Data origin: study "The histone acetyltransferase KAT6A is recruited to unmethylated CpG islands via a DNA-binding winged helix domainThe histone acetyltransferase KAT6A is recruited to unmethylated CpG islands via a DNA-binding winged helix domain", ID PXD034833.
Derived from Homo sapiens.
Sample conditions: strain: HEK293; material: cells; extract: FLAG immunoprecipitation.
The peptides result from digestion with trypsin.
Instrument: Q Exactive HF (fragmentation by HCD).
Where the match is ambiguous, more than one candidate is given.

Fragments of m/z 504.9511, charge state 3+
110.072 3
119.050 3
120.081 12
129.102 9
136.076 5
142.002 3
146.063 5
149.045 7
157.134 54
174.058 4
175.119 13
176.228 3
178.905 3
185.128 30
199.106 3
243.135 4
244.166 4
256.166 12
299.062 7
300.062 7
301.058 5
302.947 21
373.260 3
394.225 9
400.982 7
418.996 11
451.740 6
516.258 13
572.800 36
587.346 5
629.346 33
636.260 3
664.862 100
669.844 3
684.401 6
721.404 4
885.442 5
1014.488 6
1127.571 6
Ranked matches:
  ALALLEDEERVVR (prob. 99%)
Mods: none
Molecular formula: C65H113N19O22
Calculated mass: 1511.8308 Da
Precursor mass error: +0.5 ppm
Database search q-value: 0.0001
Neutral mass: 1511.831 Da
Residues the ladder does not order: E8-V12
Peaks accounted for:
- 175.119: y1
- 394.225: y6++
- 451.740: y7++
- 516.258: y8++
- 572.800: y9++
- 629.346: y10++
- 664.862: y11++
- 721.404: y12++
- 185.128: b2
- 256.166: b3
- 885.442: y7-NH3
- 1014.488: y8-NH3
- 1127.571: y9-NH3
- 157.134: a2
- 243.135: internal LE